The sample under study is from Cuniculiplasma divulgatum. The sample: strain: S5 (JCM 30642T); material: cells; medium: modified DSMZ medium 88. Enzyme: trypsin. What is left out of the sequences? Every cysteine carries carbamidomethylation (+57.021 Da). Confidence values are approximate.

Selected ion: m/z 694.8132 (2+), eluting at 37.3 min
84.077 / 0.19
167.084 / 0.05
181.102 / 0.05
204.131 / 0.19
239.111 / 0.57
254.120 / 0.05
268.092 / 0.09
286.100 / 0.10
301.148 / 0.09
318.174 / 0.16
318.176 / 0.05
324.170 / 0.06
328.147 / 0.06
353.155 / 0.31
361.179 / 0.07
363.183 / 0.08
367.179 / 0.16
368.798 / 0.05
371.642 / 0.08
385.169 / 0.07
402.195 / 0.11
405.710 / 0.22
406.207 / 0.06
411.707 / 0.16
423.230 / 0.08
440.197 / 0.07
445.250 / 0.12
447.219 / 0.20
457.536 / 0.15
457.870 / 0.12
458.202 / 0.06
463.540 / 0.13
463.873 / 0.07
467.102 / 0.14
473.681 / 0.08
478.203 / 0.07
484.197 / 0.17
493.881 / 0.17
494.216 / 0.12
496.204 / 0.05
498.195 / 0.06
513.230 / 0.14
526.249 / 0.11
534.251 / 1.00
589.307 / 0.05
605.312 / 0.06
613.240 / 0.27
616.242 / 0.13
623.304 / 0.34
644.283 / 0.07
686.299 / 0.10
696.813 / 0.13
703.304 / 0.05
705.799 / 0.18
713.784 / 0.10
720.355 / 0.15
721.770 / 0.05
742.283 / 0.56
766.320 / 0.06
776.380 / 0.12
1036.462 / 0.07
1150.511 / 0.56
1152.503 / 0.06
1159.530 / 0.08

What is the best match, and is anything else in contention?
THNMEELSENGK
ID confidence: 0.99

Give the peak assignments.
204.131: y2 | 239.111: b2 | 301.148: y3-NH3 | 318.176: y3 | 324.170: y6 2+ | 353.155: b3 | 371.642: b6 2+ | 447.219: y4 | 484.197: b4 | 534.251: y5 | 613.240: b5 | 644.283: y11 2+ | 686.299: precursor-NH3 2+ | 742.283: b6 | 776.380: y7 | 1036.462: y9 | 1150.511: y10

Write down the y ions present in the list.
y2, y3, y4, y5, y6, y7, y9, y10 and y11.

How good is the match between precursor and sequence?
We calculate m/z 694.8092, so the error is +5.8 ppm.